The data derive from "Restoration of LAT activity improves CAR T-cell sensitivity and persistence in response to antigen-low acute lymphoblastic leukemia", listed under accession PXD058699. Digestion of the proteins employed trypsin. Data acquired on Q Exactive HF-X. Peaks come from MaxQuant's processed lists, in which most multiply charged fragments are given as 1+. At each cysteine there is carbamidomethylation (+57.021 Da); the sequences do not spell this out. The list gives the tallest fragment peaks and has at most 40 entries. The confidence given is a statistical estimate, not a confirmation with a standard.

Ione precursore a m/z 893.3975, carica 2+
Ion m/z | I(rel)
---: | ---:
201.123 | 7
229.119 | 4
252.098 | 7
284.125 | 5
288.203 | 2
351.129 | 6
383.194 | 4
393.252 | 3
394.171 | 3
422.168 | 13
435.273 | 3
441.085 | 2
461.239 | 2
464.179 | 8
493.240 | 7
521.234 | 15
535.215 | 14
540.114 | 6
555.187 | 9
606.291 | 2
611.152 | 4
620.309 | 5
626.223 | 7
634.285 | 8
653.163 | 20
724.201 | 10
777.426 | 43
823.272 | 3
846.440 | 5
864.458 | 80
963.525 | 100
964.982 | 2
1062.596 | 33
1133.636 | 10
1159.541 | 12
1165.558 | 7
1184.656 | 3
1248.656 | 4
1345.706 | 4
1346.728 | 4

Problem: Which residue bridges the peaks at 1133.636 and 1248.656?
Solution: Between the peaks lies a gap of 115.020, matching aspartate (D), for which the residue mass is 115.027.

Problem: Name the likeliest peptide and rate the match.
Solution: {"(ac)-ACS(ph)PDAVVSPSSAFLR": "99%"}

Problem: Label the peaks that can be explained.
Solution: y2 at 288.203 | y3 at 435.273 | y7 at 777.426 | y8 at 864.458 | y9 at 963.525 | y10 at 1062.596 | y11 at 1133.636 | y12 at 1248.656 | y13 at 1345.706 | b3 at 441.085 | b5 at 653.163 | b6 at 724.201 | b7 at 823.272 | y8-H2O at 846.440 | b5-H3PO4 at 555.187 | b6-H3PO4 at 626.223 | internal-PDA at 284.125 | internal-PDAV at 383.194 | internal-CS(ph)PD at 540.114

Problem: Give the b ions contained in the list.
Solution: b3, b5, b6 and b7.

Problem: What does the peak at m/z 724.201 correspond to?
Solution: What appears at m/z 724.201 is b6, namely the first 6 residues (ACSPDA), charge 1+.

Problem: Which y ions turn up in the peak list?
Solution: y2, y3, y7, y8, y9, y10, y11, y12 and y13.

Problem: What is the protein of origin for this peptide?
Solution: Isoform 2 of Phosphorylase b kinase regulatory subunit beta (PHKB, Q93100-2), residues 2 to 17.